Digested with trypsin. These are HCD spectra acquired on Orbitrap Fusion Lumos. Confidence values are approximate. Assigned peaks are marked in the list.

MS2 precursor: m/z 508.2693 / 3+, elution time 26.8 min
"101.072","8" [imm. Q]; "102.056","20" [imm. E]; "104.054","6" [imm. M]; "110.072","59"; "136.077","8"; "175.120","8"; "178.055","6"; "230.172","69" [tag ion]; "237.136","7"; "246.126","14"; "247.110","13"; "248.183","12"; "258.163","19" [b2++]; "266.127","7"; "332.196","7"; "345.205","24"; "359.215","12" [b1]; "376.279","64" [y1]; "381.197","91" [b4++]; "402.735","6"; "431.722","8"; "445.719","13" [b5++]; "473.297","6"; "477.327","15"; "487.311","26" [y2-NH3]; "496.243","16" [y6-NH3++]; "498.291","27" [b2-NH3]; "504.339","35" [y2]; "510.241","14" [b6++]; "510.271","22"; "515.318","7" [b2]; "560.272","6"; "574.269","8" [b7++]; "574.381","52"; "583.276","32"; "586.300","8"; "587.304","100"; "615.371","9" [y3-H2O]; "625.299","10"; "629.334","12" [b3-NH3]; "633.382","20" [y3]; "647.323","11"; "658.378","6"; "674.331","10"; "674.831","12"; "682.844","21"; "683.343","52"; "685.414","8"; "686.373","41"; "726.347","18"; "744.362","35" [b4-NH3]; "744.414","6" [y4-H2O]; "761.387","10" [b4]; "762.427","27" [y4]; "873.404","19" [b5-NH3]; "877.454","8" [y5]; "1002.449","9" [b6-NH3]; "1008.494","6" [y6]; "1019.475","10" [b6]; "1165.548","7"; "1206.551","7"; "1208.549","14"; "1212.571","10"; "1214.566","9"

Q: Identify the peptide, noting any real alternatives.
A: (tmt)-ERMDEEQK(tmt) (confidence 0.99)

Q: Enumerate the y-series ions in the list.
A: y1, y2, y3, y4, y5 and y6.

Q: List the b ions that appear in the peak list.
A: b1, b2, b4, b5, b6 and b7.

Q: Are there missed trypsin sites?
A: 1 left uncut: after R2.

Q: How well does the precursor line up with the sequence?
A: Computed m/z 508.2694, giving -0.1 ppm error.